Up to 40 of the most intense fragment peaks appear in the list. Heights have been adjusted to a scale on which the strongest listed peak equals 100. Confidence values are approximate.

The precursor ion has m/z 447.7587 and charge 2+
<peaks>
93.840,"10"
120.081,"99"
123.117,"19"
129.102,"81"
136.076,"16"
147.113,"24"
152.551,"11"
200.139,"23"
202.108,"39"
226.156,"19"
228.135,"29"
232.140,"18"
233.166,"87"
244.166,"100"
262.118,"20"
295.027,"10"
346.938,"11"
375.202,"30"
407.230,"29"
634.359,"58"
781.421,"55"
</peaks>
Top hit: LFNIYPK - 99%
Modifications: none | Precursor error: +2.0 ppm | Explained intensity: 85% | Species: Hypsibius exemplaris | Neutral mass: 893.503 Da
Peaks accounted for:
  147.113 y1+
  244.166 y2+
  407.230 y3+
  634.359 y5+
  781.421 y6+
  375.202 b3+
  129.102 y1-H2O+
  226.156 y2-H2O+
  233.166 a2+
  200.139 NI-CO internal
  228.135 NI internal
  262.118 FN internal
  120.081 Imm-F
  136.076 Imm-Y

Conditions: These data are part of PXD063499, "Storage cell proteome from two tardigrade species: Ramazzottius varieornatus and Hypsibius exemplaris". The study covers Ramazzottius varieornatus and Hypsibius exemplaris. Sample details: material: storage cells; treatment: starved 48 h. enzyme=trypsin. MS instrument: Orbitrap Exploris 480 | fragmentation: HCD.